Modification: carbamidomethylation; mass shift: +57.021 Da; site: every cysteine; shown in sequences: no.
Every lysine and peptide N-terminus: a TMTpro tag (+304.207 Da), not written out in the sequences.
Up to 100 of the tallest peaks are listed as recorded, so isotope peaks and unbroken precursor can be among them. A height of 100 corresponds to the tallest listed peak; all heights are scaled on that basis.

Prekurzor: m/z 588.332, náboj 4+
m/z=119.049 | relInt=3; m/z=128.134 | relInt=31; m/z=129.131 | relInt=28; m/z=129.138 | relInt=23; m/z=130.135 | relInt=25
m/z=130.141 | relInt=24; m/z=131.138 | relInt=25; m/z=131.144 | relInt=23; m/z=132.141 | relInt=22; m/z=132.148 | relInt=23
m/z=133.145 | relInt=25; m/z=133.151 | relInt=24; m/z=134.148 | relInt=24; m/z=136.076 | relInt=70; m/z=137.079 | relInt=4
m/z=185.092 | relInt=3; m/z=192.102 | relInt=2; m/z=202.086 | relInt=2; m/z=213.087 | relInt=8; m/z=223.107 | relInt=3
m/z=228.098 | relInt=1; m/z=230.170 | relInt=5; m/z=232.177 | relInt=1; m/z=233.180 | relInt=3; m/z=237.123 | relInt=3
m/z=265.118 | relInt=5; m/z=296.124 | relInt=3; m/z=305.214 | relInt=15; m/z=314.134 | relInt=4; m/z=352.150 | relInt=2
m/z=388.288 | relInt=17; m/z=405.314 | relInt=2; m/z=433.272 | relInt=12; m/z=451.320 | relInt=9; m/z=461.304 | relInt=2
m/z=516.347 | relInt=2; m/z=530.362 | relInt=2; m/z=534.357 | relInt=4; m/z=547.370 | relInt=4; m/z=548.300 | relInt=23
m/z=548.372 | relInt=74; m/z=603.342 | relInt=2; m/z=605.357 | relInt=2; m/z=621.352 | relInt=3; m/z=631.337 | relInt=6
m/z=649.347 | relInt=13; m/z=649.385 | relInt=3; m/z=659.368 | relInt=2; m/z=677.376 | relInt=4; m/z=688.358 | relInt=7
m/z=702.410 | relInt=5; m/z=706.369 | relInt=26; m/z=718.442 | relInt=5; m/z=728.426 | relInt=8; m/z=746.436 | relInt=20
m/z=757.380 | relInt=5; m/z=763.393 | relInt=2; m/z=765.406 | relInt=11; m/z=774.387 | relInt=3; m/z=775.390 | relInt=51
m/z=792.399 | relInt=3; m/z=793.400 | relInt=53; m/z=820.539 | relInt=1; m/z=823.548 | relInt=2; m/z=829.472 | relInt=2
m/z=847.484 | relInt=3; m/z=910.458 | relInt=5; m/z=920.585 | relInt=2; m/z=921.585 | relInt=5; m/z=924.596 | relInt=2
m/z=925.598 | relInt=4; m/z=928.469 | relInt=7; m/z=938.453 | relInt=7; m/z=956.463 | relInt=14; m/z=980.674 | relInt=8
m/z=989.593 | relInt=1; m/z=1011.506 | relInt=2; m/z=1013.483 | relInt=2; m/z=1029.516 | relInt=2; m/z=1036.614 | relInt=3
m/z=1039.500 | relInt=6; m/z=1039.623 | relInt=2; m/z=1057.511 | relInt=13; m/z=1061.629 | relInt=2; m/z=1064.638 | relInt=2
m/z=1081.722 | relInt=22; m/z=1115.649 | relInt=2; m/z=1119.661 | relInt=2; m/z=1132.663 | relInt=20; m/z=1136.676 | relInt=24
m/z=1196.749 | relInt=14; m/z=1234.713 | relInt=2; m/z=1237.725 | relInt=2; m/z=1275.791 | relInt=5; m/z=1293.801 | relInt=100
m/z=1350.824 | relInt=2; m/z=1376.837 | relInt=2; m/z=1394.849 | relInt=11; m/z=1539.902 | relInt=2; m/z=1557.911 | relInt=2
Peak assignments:
- 451.32: y(1)
- 548.37: y(2)
- 980.67: y(3)
- 1081.72: y(4)
- 1196.75: y(5)
- 1293.80: y(6)
- 1394.85: y(7)
- 1557.91: y(8)
- 433.27: b(1)
- 548.30: b(2)
- 649.35: b(3)
- 706.37: b(4)
- 793.40: b(5)
- 956.46: b(6)
- 1057.51: b(7)
- 530.36: y(2)-H2O
- 1275.79: y(6)-H2O
- 1376.84: y(7)-H2O
- 1539.90: y(8)-H2O
- 631.34: b(3)-H2O
- 688.36: b(4)-H2O
- 775.39: b(5)-H2O
- 938.45: b(6)-H2O
- 1039.50: b(7)-H2O
- 621.35: a(3)
- 765.41: a(5)
- 928.47: a(6)
- 1029.52: a(7)
- 185.09: int PD-CO
- 213.09: int PD
- 237.12: int YT-CO
- 265.12: int YT
- 296.12: int TPD-H2O
- 314.13: int TPD
- 352.15: int SYT
- 516.35: int TK-H2O
- 534.36: int TK
- 649.39: int DTK
- 746.44: int PDTK
- 136.08: immonium Y
- 305.21: whole tag
- 128.13: reporter ion
- 129.13: reporter ion
- 129.14: reporter ion
- 130.14: reporter ion
- 130.14: reporter ion
- 131.14: reporter ion
- 131.14: reporter ion
- 132.14: reporter ion
- 132.15: reporter ion
- 133.15: reporter ion
- 133.15: reporter ion
- 134.15: reporter ion
- 137.08: immonium Y iso1
First choice: QDTGSYTPDTKPK (prob. 99%)
Formula: C85[13C]21H171N19[15N]6O33; Monoisotopic mass: 2349.2998 Da; Bond coverage: 12 of 12; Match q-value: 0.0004; Taxon: Rattus norvegicus

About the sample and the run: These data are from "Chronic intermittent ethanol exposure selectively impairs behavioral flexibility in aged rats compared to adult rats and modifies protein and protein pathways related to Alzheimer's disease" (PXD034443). The sample under study is from Rattus norvegicus. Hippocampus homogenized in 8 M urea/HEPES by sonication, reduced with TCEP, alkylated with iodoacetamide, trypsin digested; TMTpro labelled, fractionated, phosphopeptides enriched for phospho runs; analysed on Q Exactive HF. Peptides were generated by digestion with trypsin. The spectra were recorded on Q Exactive HF.